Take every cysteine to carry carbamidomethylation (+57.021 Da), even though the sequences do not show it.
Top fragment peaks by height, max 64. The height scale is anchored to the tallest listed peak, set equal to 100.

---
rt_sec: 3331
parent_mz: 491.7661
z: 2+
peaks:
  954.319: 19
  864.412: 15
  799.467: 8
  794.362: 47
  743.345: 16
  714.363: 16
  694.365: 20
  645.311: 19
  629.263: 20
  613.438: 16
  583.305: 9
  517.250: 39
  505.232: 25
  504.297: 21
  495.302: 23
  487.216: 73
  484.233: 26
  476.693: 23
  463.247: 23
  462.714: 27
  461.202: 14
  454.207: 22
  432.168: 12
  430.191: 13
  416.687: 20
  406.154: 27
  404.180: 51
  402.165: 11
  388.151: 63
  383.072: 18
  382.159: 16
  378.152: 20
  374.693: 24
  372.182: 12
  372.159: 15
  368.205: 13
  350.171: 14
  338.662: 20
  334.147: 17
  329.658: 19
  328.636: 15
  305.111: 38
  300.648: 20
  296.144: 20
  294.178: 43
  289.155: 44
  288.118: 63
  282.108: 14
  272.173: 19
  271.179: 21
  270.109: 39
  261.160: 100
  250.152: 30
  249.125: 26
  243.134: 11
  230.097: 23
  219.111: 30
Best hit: [Delta:H(2)C(2)]-VYDTALFK
Estimated confidence: 90%
PTMs: an acetaldehyde adduct on the N-terminus | Monoisotopic mass: 981.5171 Da | Error: +0.5 ppm | Bonds covered: 4 of 7 | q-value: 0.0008 | Residues the ladder does not order: V1-Y2, A5-L6, F7-K8
Fragment ions:
a2: 261.160
b4-H2O: 487.216
DTA internal: 288.118
b3: 404.180
b2: 289.155
y2: 294.178
DTA-H2O internal: 270.109
b4: 505.232
y6: 694.365

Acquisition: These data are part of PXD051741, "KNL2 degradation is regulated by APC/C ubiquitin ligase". The sample originates from Arabidopsis thaliana. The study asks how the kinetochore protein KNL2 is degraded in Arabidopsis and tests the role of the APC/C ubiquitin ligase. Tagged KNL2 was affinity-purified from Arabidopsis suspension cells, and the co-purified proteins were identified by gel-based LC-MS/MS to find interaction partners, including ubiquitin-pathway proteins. Experimental condition: extract: IgG bead affinity purification, in-gel tryptic digest. The proteins underwent trypsin digestion. Acquired on maXis.